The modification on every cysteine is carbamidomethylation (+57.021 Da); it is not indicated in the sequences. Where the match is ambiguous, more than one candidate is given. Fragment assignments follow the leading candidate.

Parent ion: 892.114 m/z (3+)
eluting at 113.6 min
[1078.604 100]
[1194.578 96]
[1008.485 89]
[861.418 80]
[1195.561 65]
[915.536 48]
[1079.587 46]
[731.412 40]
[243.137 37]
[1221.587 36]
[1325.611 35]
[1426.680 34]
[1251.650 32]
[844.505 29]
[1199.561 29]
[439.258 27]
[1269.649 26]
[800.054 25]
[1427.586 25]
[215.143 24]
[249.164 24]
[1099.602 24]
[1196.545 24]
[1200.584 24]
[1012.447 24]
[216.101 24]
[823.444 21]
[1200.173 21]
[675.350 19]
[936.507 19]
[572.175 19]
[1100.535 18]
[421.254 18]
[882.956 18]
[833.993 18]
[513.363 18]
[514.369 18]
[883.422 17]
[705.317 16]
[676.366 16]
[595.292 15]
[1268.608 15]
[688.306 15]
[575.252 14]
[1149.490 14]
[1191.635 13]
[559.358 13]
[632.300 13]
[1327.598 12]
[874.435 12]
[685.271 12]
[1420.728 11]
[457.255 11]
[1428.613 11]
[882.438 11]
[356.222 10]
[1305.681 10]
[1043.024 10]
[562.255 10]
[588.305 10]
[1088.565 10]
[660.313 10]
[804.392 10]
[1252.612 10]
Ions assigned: 1012.447 y8 | 1149.490 y9 +H | 575.252 y9++ | 1043.024 y17++ | 1100.535 y18++ +D | 1199.561 y20++ +PT | 800.054 y20+++ | 457.255 b4-H2O | 823.444 b14-NH3++ | 249.164 a2
Call: YLPTDTLLNHMLIHGLSCPYCR
Estimated confidence: 60%
Other candidates: other (prob. 40%)

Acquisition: The sample was prepared from Homo sapiens. Conditions of this sample: strain: HK-2; material: cells. Enzyme: trypsin. Acquired on Q Exactive with HCD.